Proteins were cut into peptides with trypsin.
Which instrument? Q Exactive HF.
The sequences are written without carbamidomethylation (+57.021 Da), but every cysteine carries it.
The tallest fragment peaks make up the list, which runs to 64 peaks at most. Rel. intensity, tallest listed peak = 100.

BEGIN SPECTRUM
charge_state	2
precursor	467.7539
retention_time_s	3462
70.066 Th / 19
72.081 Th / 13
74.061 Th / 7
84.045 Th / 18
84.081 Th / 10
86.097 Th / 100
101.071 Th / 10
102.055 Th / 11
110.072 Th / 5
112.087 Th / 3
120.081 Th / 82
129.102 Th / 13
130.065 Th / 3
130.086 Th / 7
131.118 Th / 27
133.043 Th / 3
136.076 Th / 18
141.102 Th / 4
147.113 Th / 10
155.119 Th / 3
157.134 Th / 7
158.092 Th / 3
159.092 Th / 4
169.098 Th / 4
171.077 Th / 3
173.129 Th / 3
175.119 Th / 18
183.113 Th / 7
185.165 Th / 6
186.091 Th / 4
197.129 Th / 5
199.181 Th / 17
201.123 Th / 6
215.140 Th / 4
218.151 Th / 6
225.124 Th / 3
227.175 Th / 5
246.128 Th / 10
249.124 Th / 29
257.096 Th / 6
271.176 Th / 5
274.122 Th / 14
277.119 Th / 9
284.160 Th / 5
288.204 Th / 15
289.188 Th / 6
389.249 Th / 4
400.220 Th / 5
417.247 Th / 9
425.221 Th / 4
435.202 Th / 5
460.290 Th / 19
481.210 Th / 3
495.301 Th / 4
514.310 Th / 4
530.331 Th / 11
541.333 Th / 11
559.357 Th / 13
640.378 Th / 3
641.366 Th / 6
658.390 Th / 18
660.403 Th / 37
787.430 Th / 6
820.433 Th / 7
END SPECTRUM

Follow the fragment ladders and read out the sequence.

The 2+ precursor ion, m/z 467.7539, has neutral mass 933.493 Da.

y fragments, read from the C-terminus, starting with one water and one proton (19.018):
y1 175.119: +156.101 = R
y2 288.204: +113.085 = L/I
y3 417.247: +129.043 = E
y4 530.331: +113.084 = L/I
y5 658.390: +128.059 = Q
y6 787.430: +129.040 = E
From the last y ion to the whole peptide (MH+): 147.07 = F

The peptide assignment is FEQLELR, for which the calculated mass is 933.492 Da. The masses do not tell L from I, so that choice is not read from the ladders.

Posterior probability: 0.99
Peak identities: {"imm(E-H2O)": 84.045, "imm(L/I)": 86.097, "imm(Q)": 101.071, "imm(E)": 102.055, "imm(R-NH3)": 112.087, "imm(F)": 120.081, "y1-NH3": 158.092, "y1": 175.119, "a2": 249.124, "y2-NH3": 271.176, "b2": 277.119, "y2": 288.204, "y3-NH3": 400.220, "y3": 417.247, "y4": 530.331, "y5-H2O": 640.378, "y5-NH3": 641.366, "y5": 658.390, "y6": 787.430}